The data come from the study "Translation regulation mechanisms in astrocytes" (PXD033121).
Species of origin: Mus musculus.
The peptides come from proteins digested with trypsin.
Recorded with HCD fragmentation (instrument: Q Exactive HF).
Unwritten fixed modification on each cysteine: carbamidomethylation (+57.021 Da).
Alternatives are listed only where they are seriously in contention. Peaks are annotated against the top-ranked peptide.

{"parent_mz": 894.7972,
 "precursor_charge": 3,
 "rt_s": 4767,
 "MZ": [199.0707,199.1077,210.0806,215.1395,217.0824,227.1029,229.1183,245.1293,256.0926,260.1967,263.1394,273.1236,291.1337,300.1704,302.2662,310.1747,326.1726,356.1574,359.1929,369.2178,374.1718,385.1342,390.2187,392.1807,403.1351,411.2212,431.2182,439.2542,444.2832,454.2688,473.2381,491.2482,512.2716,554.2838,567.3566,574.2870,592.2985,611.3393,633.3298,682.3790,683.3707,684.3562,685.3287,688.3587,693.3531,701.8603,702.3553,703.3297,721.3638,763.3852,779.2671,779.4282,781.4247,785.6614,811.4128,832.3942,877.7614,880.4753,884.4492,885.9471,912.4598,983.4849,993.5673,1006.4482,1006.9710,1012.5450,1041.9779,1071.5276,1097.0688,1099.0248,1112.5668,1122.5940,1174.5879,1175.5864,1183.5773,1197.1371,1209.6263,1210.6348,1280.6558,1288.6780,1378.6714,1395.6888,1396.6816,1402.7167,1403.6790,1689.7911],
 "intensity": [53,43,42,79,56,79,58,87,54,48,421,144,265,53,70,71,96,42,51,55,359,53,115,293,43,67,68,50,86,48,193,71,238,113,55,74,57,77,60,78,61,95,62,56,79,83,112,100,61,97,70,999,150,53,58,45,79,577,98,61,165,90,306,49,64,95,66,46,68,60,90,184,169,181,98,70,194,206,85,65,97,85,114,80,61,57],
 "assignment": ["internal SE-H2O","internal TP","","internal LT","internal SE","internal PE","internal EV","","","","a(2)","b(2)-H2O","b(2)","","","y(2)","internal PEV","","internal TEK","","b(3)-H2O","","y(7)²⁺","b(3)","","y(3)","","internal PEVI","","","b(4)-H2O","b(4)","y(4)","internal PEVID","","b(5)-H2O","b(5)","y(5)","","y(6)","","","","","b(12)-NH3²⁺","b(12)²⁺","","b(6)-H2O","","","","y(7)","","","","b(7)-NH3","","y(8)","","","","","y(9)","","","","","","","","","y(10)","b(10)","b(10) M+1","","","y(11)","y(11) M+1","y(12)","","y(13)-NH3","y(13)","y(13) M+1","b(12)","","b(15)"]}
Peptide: (+42.01)-TFTVTEKPEVIDASELTPAVTTYK, 90%
Precursor error: +0.4 ppm; Matched intensity: 69%; Bond coverage: 17 of 23; Protein: Immunoglobulin G-binding protein G (spg, P06654); Precursor neutral mass: 2681.370 Da